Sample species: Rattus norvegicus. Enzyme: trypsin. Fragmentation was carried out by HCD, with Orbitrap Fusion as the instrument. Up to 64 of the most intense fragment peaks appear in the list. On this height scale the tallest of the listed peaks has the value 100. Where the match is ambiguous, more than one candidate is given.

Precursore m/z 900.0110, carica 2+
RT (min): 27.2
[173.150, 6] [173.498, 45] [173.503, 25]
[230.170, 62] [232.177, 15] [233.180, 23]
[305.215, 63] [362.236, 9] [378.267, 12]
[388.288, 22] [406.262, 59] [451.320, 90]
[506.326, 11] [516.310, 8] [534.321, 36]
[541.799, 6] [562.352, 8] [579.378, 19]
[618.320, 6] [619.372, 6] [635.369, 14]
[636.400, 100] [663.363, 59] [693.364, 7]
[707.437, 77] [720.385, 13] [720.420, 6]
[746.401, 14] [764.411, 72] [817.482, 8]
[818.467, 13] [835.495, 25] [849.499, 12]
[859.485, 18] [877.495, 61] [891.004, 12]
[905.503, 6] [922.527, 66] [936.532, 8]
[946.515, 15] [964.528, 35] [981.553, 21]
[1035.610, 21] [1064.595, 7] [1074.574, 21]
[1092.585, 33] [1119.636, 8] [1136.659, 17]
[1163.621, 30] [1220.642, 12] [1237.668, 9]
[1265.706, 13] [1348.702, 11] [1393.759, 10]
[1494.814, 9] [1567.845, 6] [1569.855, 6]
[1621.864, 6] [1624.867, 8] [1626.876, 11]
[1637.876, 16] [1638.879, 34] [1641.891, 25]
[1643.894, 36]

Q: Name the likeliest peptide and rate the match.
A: [TMTpro]-TQETLSQAGQK[TMTpro] (prob. 0.99)

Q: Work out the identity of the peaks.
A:
tag ion 305.215
a1 378.267
b1 406.262
y1 451.320
a2 506.326
b2-H2O 516.310
b2 534.321
y2-NH3 562.352
y2 579.378
y3-NH3 619.372
a3 635.369
y3 636.400
b3 663.363
y4 707.437
b4-H2O 746.401
b4 764.411
y5-NH3 818.467
y5 835.495
a5 849.499
b5-H2O 859.485
b5 877.495
prec-H2O²⁺ 891.004
y6-NH3 905.503
y6 922.527
a6 936.532
b6-H2O 946.515
b6 964.528
y7 1035.610
a7 1064.595
b7-H2O 1074.574
b7 1092.585
y8-NH3 1119.636
y8 1136.659
b8 1163.621
b9 1220.642
y9 1265.706
b10 1348.702
y10 1393.759